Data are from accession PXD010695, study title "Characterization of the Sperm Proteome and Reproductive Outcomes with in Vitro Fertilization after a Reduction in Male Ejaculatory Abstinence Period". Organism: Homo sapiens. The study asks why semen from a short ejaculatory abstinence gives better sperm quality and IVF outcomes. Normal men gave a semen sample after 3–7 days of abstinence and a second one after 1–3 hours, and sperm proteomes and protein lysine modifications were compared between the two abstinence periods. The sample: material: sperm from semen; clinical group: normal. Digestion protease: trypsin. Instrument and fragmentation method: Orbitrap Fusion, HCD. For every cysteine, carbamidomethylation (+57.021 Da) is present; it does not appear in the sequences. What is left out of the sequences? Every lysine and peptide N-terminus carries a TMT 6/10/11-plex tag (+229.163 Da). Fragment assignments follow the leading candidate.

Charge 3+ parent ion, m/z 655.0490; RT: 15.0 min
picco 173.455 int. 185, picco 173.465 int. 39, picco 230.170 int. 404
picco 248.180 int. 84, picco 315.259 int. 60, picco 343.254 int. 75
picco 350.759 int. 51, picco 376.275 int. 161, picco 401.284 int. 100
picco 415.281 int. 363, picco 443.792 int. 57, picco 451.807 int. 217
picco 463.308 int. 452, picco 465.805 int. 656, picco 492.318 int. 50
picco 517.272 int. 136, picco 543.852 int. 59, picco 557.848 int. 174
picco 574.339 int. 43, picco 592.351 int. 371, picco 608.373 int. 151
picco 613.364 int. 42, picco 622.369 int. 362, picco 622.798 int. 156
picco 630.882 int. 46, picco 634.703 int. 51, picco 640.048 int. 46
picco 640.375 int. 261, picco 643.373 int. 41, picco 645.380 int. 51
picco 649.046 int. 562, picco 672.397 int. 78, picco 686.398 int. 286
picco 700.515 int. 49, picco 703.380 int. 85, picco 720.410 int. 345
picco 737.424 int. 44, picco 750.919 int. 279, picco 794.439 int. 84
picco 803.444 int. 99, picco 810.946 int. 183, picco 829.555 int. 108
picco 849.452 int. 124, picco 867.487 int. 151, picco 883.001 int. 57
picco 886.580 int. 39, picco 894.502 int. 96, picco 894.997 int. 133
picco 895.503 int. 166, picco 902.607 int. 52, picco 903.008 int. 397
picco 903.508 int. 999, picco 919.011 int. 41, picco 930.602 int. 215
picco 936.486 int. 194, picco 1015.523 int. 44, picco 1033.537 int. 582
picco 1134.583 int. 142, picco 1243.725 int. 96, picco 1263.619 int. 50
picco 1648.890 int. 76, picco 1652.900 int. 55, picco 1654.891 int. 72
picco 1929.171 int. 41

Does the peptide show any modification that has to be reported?
No modifications to list.

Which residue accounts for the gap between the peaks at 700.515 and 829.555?
The step is 129.040; glutamate (E) has residue mass 129.043 and matches it.

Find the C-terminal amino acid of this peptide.
The residue is lysine (K).

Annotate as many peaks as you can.
465.805: b4^2+; 1033.537: y7; 649.046: prec-H2O^3+; 463.308: y2; 230.170: intact tag; 592.351: y3; 415.281: b3^2+; 622.369: b7^2+; 720.410: y4; 686.398: b8^2+; 750.919: b9^2+; 930.602: b4; 936.486: y6; 810.946: y10^2+; 557.848: b6^2+; 376.275: y1; 1134.583: y8; 517.272: y7^2+; 849.452: y5; 829.555: b3; 1243.725: b7; 703.380: y4-NH3; 794.439: b10^2+; 343.254: b1; 315.259: a1; 902.607: a4; 350.759: b2^2+; 1263.619: y9; 700.515: b2; 1015.523: y7-H2O; 574.339: y3-H2O; 613.364: b7-H2O^2+

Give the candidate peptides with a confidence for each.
{"IKETPSEQESK": "firm"}

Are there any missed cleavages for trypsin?
The enzyme failed to cut after K2, giving a count of 1.

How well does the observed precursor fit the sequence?
The deviation from the calculated m/z of 655.0487 is +0.5 ppm.

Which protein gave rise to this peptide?
Calmin (CLMN, Q96JQ2), residues 314 to 324.